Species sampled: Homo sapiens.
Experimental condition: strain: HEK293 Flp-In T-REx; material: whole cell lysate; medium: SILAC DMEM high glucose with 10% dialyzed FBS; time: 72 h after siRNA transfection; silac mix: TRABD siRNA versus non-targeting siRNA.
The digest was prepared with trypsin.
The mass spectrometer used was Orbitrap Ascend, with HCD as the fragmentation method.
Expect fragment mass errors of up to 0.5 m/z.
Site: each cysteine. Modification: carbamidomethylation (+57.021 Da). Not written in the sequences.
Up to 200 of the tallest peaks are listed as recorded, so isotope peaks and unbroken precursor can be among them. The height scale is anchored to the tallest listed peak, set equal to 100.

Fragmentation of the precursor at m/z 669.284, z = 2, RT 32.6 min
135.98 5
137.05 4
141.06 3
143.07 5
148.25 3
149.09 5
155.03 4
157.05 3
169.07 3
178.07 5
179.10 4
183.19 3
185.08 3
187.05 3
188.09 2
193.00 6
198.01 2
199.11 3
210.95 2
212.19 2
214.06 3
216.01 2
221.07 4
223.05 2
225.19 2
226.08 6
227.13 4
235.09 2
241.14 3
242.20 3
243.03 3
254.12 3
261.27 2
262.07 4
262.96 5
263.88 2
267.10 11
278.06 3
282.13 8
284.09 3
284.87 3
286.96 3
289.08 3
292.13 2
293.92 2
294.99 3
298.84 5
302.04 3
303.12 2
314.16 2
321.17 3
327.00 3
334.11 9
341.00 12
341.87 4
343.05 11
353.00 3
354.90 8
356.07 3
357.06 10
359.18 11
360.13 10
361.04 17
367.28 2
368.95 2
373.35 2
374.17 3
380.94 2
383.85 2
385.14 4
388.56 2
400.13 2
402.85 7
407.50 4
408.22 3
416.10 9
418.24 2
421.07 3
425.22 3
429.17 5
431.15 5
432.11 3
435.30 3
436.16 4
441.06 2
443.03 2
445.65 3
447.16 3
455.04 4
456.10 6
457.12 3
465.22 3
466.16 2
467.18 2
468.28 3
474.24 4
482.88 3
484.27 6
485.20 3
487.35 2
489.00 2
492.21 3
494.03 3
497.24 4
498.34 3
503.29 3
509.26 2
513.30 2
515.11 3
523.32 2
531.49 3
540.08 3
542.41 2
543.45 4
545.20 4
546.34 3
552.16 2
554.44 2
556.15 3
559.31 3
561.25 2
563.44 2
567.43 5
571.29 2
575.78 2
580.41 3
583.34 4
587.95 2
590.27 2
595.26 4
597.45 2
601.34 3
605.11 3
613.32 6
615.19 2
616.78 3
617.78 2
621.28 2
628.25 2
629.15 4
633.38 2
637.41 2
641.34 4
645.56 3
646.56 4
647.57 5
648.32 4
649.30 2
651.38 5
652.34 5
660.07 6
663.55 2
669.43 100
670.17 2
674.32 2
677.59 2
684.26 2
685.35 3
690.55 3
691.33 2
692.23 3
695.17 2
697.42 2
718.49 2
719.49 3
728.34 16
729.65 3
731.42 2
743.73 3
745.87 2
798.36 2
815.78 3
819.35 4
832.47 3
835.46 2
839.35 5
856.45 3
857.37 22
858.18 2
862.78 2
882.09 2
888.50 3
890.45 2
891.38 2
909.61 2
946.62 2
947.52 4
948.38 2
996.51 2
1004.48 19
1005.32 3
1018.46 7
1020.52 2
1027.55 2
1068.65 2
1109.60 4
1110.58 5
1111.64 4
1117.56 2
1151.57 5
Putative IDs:
1. ADFFEDENGQR[+10.0083] | 0.99
Formula: C50[13C]6H78N12[15N]4O22; Bond coverage: 7 of 10; Protein's organism: Homo sapiens; Measured neutral mass: 1336.553 Da
Ions assigned: 169.07 b2-H2O; 185.08 y1; 187.05 b2; 334.11 b3; 484.27 y4; 613.32 y5; 728.34 y6; 857.37 y7; 858.18 y7 iso1; 1004.48 y8; 1005.32 y8 iso1; 1151.57 y9